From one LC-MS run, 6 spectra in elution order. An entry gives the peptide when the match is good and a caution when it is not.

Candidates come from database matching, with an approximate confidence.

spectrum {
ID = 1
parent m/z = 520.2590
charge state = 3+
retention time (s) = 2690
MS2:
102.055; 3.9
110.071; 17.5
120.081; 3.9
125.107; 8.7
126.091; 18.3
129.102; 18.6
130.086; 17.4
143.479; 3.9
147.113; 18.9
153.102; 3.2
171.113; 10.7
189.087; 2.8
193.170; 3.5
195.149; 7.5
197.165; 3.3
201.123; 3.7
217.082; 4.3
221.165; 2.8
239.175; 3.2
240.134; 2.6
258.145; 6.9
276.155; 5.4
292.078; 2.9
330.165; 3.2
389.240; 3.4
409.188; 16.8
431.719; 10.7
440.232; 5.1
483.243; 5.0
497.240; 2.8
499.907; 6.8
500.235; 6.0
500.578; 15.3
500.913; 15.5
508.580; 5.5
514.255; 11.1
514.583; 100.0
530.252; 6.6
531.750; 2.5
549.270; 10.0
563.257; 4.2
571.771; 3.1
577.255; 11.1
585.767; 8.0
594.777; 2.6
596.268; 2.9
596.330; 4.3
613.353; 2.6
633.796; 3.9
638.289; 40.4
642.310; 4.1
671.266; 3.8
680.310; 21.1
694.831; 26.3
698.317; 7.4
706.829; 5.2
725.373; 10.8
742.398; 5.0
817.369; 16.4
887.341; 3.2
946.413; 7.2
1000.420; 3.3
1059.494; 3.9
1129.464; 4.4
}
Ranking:
  [Acetyl]-KLSELEHMC[Carbamidomethyl]LEK, high
Monoisotopic mass: 1557.7531 Da; Bond coverage: 11 of 11; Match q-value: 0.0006; From protein: Chromosome condensation protein dpy-27 (dpy-27, P48996); Residues the ladder does not order: none
Peaks accounted for: imm(E) = 102.055 | imm(H) = 110.071 | y1-H2O = 129.102 | y1-NH3 = 130.086 | y1 = 147.113 | b1 = 171.113 | SE-CO internal = 189.087 | LS internal = 201.123 | SE internal = 217.082 | y2-H2O = 258.145 | y2 = 276.155 | MC[Carbamidomethyl] internal = 292.078 | LSE internal = 330.165 | y3 = 389.240 | y6++ = 409.188 | b7-NH3++ = 431.719 | b7++ = 440.232 | b4-NH3 = 483.243 | b8-NH3++ = 497.240 | prec-H2O+++ = 514.255 | prec-NH3+++ = 514.583 | y8++ = 530.252 | y4 = 549.270 | b9-NH3++ = 577.255 | b9++ = 585.767 | y9++ = 594.777 | b5-NH3 = 596.330 | b5 = 613.353 | b10-NH3++ = 633.796 | y10++ = 638.289 | b10++ = 642.310 | y5 = 680.310 | y11++ = 694.831 | b11-NH3++ = 698.317 | b11++ = 706.829 | b6-NH3 = 725.373 | b6 = 742.398 | y6 = 817.369 | y7 = 946.413 | y8 = 1059.494

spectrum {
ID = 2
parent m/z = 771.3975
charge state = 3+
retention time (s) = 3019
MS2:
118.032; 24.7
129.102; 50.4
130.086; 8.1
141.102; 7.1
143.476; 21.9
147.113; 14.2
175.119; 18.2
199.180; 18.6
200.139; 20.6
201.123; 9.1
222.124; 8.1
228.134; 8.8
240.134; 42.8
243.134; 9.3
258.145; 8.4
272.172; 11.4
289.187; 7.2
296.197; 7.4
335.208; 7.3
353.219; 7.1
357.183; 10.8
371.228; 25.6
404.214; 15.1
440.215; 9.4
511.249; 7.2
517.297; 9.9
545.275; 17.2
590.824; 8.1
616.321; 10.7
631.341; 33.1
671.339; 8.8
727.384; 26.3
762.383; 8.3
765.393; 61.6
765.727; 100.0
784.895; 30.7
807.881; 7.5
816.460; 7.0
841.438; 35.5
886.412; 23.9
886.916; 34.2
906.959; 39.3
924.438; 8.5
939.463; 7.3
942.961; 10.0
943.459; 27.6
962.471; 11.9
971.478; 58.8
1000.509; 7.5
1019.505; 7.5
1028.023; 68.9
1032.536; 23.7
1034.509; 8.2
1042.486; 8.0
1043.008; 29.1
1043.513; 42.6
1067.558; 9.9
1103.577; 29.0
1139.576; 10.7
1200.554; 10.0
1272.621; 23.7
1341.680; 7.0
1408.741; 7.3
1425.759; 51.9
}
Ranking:
  EKIEMLDLC[Carbamidomethyl]LKDH[Carbamidomethyl]EVNIR, low
  EKIEMLDLC[Carbamidomethyl]LKDHE[Carbamidomethyl]VNIR, very low
  EKIEMLDLC[Carbamidomethyl]LKD[Carbamidomethyl]HEVNIR, very low
Positional isomers that this scan does not fully resolve.
Peaks accounted for (first sequence): y1 = 175.119 | NI-CO internal = 200.139 | NI internal = 228.134 | b2-H2O = 240.134 | IE internal = 243.134 | b2 = 258.145 | b3-H2O = 353.219 | b3 = 371.228 | y9++ = 590.824 | y11++ = 727.384 | prec-H2O+++ = 765.393 | prec-NH3+++ = 765.727 | y12++ = 784.895 | y13++ = 841.438 | y14++ = 906.959 | y7 = 939.463 | y15-H2O++ = 962.471 | y15++ = 971.478 | y16-NH3++ = 1019.505 | y16++ = 1028.023 | y8 = 1067.558

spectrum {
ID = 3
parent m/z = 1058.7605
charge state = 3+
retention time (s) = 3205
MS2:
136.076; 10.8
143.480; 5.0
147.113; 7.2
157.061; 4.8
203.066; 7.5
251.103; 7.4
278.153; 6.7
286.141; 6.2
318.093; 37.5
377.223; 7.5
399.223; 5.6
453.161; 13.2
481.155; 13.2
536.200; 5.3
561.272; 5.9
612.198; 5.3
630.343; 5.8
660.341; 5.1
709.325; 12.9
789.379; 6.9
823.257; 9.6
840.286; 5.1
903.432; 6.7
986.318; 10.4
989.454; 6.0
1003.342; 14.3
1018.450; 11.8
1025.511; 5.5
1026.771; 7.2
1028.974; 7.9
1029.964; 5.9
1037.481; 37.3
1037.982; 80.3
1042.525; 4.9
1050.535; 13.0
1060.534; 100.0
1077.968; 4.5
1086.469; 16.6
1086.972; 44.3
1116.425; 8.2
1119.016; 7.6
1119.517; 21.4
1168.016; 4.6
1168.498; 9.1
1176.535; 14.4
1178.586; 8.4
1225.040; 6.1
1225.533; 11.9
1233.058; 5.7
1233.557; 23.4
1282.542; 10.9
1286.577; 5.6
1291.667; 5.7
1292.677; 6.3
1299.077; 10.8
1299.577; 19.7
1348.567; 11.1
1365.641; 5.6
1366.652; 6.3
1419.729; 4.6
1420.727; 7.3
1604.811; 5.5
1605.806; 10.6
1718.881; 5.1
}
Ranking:
  SDDYMNNYPGDRPADFTVNDEVS[Phospho]DVMK, high
Monoisotopic mass: 3173.2631 Da; Bond coverage: 11 of 26; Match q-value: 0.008; From protein: Condensin complex subunit dpy-26 (dpy-26, G5EGE9); Residues the ladder does not order: S1-D2, P9-V18, N19-D24
Peaks accounted for: imm(Y) = 136.076 | y1 = 147.113 | b2 = 203.066 | y2 = 278.153 | b3 = 318.093 | y3 = 377.223 | a4 = 453.161 | b4 = 481.155 | y5-H3PO4 = 561.272 | b5 = 612.198 | y6-H3PO4 = 660.341 | y7-H3PO4 = 789.379 | b7-NH3 = 823.257 | b7 = 840.286 | b8-NH3 = 986.318 | b8 = 1003.342 | y9-H3PO4 = 1018.450 | y19-H3PO4++ = 1037.481 | y19-H3PO4++ isotope = 1037.982 | y19-NH3++ = 1077.968 | y19++ = 1086.469 | y9 = 1116.425 | y20-H3PO4++ = 1119.016 | y20++ = 1168.016 | y21++ = 1225.040 | y21++ isotope = 1225.533 | y22-H3PO4++ = 1233.058 | y12-H3PO4 = 1365.641 | y12-H3PO4 isotope = 1366.652

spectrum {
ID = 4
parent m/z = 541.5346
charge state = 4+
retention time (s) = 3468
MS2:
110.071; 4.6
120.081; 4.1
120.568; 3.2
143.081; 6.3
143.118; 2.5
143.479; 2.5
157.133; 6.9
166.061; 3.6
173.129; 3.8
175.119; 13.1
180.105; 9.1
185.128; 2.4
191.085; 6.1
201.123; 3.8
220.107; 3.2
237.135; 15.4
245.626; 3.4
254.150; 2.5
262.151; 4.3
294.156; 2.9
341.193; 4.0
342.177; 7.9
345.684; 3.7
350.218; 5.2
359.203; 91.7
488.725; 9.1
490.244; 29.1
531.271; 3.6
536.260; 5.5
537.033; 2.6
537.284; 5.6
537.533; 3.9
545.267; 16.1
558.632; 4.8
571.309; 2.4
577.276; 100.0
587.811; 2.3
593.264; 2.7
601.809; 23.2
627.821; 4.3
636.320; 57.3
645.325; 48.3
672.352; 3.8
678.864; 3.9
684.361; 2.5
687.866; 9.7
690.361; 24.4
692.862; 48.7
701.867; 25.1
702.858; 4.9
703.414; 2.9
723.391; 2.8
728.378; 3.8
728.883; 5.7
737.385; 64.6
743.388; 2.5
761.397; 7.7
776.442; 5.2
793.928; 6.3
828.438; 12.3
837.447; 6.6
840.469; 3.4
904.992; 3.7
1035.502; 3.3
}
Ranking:
  VHINGC[Carbamidomethyl]H[Carbamidomethyl]TLLSLALSMPSR, moderate
Peaks accounted for: imm(H) = 110.071 | LA-CO internal = 157.133 | LS-CO internal = 173.129 | y1 = 175.119 | y3++ = 180.105 | LA internal = 185.128 | LS internal = 201.123 | b2 = 237.135 | y4++ = 245.626 | y2 = 262.151 | y3-H2O = 341.193 | y3-NH3 = 342.177 | y6++ = 345.684 | b3 = 350.218 | y3 = 359.203 | b8++ = 488.725 | y4 = 490.244 | b9-H2O++ = 536.260 | prec-H2O++++ = 537.033 | prec-NH3++++ = 537.284 | prec-NH3++++ isotope = 537.533 | b9++ = 545.267 | b15+++ = 558.632 | y5 = 577.276 | b10++ = 601.809 | b11-H2O++ = 636.320 | b11++ = 645.325 | y6-H2O = 672.352 | y6 = 690.361 | b12-H2O++ = 692.862 | b12++ = 701.867 | b13-H2O++ = 728.378 | b13-H2O++ isotope = 728.883 | b13++ = 737.385 | y7-H2O = 743.388 | y7 = 761.397 | b14++ = 793.928 | b15-H2O++ = 828.438 | b15++ = 837.447

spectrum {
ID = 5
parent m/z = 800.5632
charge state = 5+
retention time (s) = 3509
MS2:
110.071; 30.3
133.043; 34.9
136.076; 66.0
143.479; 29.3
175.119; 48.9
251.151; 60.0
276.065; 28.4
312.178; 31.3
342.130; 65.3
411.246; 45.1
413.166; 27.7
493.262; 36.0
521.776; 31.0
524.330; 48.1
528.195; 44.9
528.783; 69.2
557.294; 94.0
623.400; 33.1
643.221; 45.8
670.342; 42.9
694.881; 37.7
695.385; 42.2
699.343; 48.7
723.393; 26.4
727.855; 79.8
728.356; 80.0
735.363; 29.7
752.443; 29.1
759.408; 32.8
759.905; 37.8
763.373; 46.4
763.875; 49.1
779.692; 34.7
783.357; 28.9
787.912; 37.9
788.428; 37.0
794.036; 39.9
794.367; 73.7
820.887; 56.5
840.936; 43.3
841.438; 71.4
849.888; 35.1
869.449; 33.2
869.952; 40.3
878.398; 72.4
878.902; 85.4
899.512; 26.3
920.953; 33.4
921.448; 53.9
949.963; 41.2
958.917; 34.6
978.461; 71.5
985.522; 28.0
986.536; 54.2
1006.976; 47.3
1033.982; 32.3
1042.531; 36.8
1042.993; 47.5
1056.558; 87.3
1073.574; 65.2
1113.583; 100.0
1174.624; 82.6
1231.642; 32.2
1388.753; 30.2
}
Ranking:
  LHQNLH[Carbamidomethyl]ELAPEDADDC[Carbamidomethyl]QDC[Carbamidomethyl]YETLTSSFEVIVHR, very low
  LHQNLHELAPE[Carbamidomethyl]DADDC[Carbamidomethyl]QDC[Carbamidomethyl]YETLTSSFEVIVHR, very low
  LHQNLHE[Carbamidomethyl]LAPEDADDC[Carbamidomethyl]QDC[Carbamidomethyl]YETLTSSFEVIVHR, very low
Positional isomers that this scan does not fully resolve.
Peaks accounted for (first sequence): imm(H) = 110.071 | imm(C(cam)) = 133.043 | imm(Y) = 136.076 | y1 = 175.119 | b2 = 251.151 | DC[Carbamidomethyl] internal = 276.065 | y2 = 312.178 | PED internal = 342.130 | y3 = 411.246 | APED internal = 413.166 | b8++ = 521.776 | y4 = 524.330 | PEDAD internal = 528.195 | y9-NH3++ = 528.783 | b9++ = 557.294 | y5 = 623.400 | PEDADD internal = 643.221 | b11++ = 670.342 | y12++ = 694.881 | y12++ isotope = 695.385 | b12++ = 727.855 | b12++ isotope = 728.356 | y6 = 752.443 | y13++ = 759.408 | y13++ isotope = 759.905 | b13++ = 763.373 | b13++ isotope = 763.875 | b14++ = 820.887 | y14++ = 840.936 | y14++ isotope = 841.438 | b15++ = 878.398 | b15++ isotope = 878.902 | y7 = 899.512 | y15++ = 920.953 | y15++ isotope = 921.448 | y16++ = 978.461 | y8 = 986.536 | y17-NH3++ = 1033.982 | y9-NH3 = 1056.558 | y9 = 1073.574 | b9 = 1113.583 | y10 = 1174.624 | y12 = 1388.753

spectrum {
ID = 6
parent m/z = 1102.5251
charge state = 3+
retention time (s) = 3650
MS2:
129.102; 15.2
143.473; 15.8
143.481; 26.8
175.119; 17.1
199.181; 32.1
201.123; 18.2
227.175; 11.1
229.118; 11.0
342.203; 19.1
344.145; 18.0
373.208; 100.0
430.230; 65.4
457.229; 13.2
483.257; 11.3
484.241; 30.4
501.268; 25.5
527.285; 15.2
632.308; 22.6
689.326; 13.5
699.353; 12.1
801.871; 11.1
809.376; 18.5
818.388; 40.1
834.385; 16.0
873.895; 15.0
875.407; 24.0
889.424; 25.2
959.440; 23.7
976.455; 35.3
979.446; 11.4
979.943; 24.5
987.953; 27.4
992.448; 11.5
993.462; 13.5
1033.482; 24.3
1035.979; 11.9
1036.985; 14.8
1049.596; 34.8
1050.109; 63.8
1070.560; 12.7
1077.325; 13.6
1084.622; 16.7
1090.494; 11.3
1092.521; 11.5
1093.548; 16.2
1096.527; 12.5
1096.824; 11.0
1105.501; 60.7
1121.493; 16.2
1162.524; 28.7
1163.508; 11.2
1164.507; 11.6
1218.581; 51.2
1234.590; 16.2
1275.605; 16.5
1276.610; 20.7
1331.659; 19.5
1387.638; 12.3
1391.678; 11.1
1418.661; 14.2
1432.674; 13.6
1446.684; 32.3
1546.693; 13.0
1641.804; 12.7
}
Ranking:
  IIDDLENK[Carbamidomethyl]TM[Oxidation]ADNAELDIIESAWMQPEK, low
  IIDDLENKTM[Oxidation]AD[Carbamidomethyl]NAELDIIESAWMQPEK, very low
  IIDDLE[Carbamidomethyl]NKTM[Oxidation]ADNAELDIIESAWMQPEK, very low
Positional isomers that this scan does not fully resolve.
Peaks accounted for (first sequence): y1-H2O = 129.102 | a2 = 199.181 | ID-CO internal = 201.123 | b2 = 227.175 | ID internal = 229.118 | b3 = 342.203 | IDD internal = 344.145 | y3 = 373.208 | b4 = 457.229 | y4-H2O = 483.257 | y4-NH3 = 484.241 | y4 = 501.268 | y5 = 632.308 | b6 = 699.353 | b14++ = 809.376 | y6 = 818.388 | b15++ = 873.895 | y7 = 889.424 | y8 = 976.455 | b17-NH3++ = 979.446 | b17-NH3++ isotope = 979.943 | b17++ = 987.953 | b18-NH3++ = 1035.979 | b19-NH3++ = 1092.521 | prec-H2O+++ = 1096.527 | y9 = 1105.501 | y10 = 1218.581 | y11 = 1331.659 | b12 = 1432.674 | y12 = 1446.684 | b13 = 1546.693

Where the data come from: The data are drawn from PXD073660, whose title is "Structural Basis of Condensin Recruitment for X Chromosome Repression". The analysed material came from Caenorhabditis elegans. Sample conditions: treatment: BS3 cross-linking; dose: 0.5 mM BS3; extract: in-gel trypsin digest of cross-linked bands. The protease used was trypsin. Spectra from Orbitrap Ascend.